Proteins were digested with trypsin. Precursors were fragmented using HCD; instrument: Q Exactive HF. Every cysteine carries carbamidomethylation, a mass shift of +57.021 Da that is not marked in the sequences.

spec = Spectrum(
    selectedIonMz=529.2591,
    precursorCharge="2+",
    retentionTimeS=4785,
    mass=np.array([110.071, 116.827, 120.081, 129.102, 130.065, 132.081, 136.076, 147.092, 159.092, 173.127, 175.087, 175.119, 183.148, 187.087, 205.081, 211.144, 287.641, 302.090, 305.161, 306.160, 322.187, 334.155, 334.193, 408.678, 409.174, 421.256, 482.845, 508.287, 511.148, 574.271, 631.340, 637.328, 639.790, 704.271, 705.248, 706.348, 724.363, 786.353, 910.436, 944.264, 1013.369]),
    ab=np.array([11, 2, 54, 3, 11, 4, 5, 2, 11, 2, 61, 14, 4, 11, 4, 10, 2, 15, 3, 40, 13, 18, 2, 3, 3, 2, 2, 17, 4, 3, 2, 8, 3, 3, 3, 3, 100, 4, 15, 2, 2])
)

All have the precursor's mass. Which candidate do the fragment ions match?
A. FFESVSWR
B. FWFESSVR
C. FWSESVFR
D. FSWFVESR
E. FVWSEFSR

Answer: C
Tally of matched b and y ions: 2 for A, 4 for B, 8 for C, 3 for D and 2 for E.

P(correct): 99%
Fragment matches: immonium F = 120.081; immonium W = 159.092; y1 = 175.119; y2-17 = 305.161; a2 = 306.160; y2 = 322.187; b2 = 334.155; y3 = 421.256; y4 = 508.287; y5 = 637.328; y6-18 = 706.348; y6 = 724.363; y7 = 910.436